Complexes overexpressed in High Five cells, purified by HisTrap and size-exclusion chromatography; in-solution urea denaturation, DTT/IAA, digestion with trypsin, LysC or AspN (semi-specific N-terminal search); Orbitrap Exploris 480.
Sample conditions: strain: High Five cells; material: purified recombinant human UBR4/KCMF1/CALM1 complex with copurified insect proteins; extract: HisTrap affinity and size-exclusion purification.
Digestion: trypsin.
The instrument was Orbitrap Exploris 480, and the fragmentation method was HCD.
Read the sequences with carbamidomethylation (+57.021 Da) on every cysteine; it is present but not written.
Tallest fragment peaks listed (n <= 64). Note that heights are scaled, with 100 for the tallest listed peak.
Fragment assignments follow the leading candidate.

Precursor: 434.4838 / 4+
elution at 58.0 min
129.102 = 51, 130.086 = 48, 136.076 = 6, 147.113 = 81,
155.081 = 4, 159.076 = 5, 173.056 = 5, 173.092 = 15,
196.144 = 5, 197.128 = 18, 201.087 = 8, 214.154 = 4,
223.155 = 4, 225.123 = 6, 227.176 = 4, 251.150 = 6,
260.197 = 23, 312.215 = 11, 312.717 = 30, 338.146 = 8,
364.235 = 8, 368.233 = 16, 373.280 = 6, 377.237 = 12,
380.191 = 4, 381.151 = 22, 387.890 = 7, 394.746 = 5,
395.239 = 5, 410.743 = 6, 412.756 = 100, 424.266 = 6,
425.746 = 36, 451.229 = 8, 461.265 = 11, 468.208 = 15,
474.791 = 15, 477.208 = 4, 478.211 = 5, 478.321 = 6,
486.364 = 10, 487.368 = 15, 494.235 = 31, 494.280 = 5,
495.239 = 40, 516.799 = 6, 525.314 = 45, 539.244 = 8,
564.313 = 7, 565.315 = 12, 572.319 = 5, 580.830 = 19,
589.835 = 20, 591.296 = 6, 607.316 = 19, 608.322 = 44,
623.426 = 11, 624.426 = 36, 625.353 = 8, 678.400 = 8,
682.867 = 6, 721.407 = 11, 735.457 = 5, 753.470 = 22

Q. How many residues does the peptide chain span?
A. 15 residues long.

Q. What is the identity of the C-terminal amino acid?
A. K (lysine).

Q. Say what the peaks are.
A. {"y1 +K": 147.113, "y7++": 424.266, "y8++ +T": 474.791, "y9++ +T": 525.314, "y10++ +E": 589.835, "y11++ +A": 625.353, "y12++ +D": 682.867, "y1-H2O": 129.102, "y1-NH3": 130.086, "y9-NH3++": 516.799, "y10-H2O++": 580.830, "b2-NH3": 225.123, "b4-H2O": 468.208, "b5-H2O": 539.244, "a2": 214.154}

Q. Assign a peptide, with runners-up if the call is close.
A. QLEDAETTLRGFRAK
Match confidence: high